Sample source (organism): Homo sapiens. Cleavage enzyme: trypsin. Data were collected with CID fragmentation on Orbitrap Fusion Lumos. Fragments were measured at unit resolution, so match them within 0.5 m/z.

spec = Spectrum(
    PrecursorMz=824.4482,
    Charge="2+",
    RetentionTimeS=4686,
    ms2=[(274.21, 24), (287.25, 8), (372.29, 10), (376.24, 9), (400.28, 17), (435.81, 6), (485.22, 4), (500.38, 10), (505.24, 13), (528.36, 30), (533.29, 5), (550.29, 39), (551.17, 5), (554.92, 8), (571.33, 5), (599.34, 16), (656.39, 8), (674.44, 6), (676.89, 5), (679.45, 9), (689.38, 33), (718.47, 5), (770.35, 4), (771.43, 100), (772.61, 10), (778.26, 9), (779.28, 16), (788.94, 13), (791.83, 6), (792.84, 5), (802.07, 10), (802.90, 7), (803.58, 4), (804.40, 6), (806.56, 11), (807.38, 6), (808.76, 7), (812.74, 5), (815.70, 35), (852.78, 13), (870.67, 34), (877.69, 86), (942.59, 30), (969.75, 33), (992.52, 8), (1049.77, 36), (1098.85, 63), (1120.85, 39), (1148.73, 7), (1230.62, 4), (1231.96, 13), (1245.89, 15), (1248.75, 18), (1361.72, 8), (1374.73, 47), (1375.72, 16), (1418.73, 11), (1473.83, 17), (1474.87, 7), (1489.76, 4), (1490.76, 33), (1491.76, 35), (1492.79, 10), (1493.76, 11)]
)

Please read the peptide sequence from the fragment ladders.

The precursor at m/z 824.4482 with charge 2+ has a neutral mass of 1646.882 Da.

The y ions, taken from the C-terminus, build up from water plus a proton (19.018):
y2 274.21: +255.19 = tentatively R + V, order unknown
y4 550.29: +276.08 = tentatively E + F, or E + M(+15.99), or L/I + Y, order unknown
y5 679.45: +129.16 = E
y6 778.26: +98.81 = V
y7 877.69: +99.43 = V
y8 992.52: +114.83 = D
y9 1049.77: +57.25 = G
y10 1120.85: +71.08 = A
y11 1248.75: +127.90 = Q
y12 1361.72: +112.97 = L/I
Delta mass, final y ion to intact peptide (MH+): 286.17 = G with the terminal +229.16

b-ion ladder, read starting at the N-terminus, from a single proton (1.007):
b1 287.25: +286.24 = G with the terminal +229.16
b2 400.28: +113.03 = L/I
b3 528.36: +128.08 = Q
b4 599.34: +70.98 = A
b5 656.39: +57.05 = G
b6 771.43: +115.04 = D
b7 870.67: +99.24 = V
b8 969.75: +99.08 = V
b9 1098.85: +129.10 = E
b10 1245.89: +147.04 = F
b11 1374.73: +128.84 = E
b12 1473.83: +99.10 = V
Going from the last b ion to the whole peptide (MH+ minus water): 156.05 = R

The match is the peptide (+229.16)-GLQAGDVVEFEVR. Its calculated mass is 1646.883 Da. The ladders do not distinguish L from I.

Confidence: very high, 99%
Fragment matches: [(274.21, "y2"), (550.29, "y4"), (679.45, "y5"), (778.26, "y6"), (877.69, "y7"), (992.52, "y8"), (1049.77, "y9"), (1120.85, "y10"), (1248.75, "y11"), (1361.72, "y12"), (287.25, "b1"), (400.28, "b2"), (528.36, "b3"), (599.34, "b4"), (656.39, "b5"), (771.43, "b6"), (870.67, "b7"), (969.75, "b8"), (1098.85, "b9"), (1245.89, "b10"), (1374.73, "b11"), (1473.83, "b12"), (533.29, "y4-NH3"), (1230.62, "y11-H2O"), (372.29, "a2"), (500.38, "a3"), (571.33, "a4"), (815.70, "p-H2O++"), (551.17, "y4 isotope"), (772.61, "b6 isotope"), (1375.72, "b11 isotope"), (1474.87, "b12 isotope")]